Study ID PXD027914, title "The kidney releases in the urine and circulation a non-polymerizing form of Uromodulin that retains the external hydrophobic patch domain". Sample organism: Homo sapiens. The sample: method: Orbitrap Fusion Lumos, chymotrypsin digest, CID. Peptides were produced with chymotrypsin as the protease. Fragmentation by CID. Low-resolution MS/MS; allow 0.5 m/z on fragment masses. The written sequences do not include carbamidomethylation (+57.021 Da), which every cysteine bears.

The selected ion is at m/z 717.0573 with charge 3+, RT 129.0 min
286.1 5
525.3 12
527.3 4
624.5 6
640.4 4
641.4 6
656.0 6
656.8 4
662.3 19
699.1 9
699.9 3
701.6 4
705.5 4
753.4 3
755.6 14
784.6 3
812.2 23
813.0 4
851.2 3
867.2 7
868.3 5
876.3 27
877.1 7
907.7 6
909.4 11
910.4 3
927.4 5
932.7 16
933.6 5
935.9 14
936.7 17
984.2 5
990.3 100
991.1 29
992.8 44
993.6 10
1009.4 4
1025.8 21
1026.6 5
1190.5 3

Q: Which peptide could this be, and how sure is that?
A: VADLQLIDFEGKKDVAQIF (prob. 99%)

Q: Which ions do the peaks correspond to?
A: b3 = 286.1, b14+++ = 525.3, b5 = 527.3, b6 = 640.4, y11++ = 641.4, b18+++ = 662.3, y12++ = 699.1, b7 = 753.4, y13++ = 755.6, y14++ = 812.2, y15++ = 876.3, y16++ = 932.7, b17++ = 935.9, y17++ = 990.3, b18++ = 992.8, y18++ = 1025.8

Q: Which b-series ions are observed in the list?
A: b3, b5, b6, b7, b14, b17 and b18.

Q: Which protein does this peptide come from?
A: Calcium-binding protein 39 (CAB39, Q9Y376), residues 84 to 102.

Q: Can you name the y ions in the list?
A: y11, y12, y13, y14, y15, y16, y17 and y18.

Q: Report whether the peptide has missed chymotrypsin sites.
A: The missed-cleavage count is 3, with no cut after L4, L6 and F9.